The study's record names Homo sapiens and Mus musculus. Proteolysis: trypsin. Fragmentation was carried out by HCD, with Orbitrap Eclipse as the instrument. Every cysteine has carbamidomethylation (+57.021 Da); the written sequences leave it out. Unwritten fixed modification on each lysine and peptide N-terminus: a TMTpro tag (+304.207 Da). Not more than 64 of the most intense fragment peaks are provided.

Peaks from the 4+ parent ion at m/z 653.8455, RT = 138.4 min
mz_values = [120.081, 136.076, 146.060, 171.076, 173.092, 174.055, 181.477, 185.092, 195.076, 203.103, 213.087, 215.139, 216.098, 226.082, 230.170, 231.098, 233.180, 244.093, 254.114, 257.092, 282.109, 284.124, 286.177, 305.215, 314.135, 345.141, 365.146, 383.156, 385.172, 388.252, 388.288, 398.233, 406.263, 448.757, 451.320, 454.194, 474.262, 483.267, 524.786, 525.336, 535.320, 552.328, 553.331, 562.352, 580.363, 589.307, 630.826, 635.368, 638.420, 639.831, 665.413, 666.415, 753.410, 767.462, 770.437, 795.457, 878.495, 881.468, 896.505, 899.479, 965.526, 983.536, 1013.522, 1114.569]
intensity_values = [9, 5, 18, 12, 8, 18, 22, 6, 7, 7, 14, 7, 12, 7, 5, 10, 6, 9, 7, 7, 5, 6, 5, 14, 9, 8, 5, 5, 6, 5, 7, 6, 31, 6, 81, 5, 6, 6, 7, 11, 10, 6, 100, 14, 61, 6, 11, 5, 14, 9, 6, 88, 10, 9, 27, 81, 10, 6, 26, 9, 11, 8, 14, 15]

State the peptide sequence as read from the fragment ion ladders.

The precursor m/z of 653.8455 at charge 4+ translates to a neutral mass of 2611.353 Da.

y series, read from the C-terminus, starting from water plus a proton (19.018):
y1 451.320: +432.302 = K(+304.21)
y2 580.363: +129.043 = E
y3 770.437: +190.074 = W(+3.99)
y4 899.479: +129.042 = E
y5 1013.522: +114.043 = N
y6 1114.569: +101.047 = T
From the end of the y ladder to the whole peptide (MH+): 1497.79 = a gap that this step does not resolve

Start at 1.007 (a proton) and follow the b series from the N-terminus:
b1 406.263: +405.256 = T with the terminal +304.21
b2 553.331: +147.068 = F
b3 666.415: +113.084 = L/I
b4 795.457: +129.042 = E
b5 896.505: +101.048 = T
b6 983.536: +87.031 = S

Across the two ladders, b 983.536 to the complement of y 1114.569: 515.26 = a gap that this step does not resolve

These steps get as far as TFLETS<515.26>TNEW[+3.9949]EK, leaving the gaps open. Leu and Ile weigh the same, so both are written L.

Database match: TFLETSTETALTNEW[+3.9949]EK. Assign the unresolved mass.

The gap of 515.26 is TETAL, calculated 515.259.
Peptide mass: 2611.351 Da (calculated).

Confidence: 0.90
Fragment matches:
120.081	imm. F
173.092	internal-TA
203.103	internal-ET-CO
213.087	internal-ET-H2O
215.139	internal-LT
216.098	internal-TN
226.082	internal-NE-H2O
231.098	internal-ET
244.093	internal-NE
286.177	internal-TAL
305.215	intact tag
345.141	internal-TNE
406.263	b1
451.320	y1
525.336	a2
535.320	b2-H2O
553.331	b2
562.352	y2-H2O
580.363	y2
638.420	a3
666.415	b3
753.410	y3-NH3
767.462	a4
770.437	y3
795.457	b4
878.495	b5-H2O
881.468	y4-H2O
896.505	b5
899.479	y4
965.526	b6-H2O
983.536	b6
1013.522	y5
1114.569	y6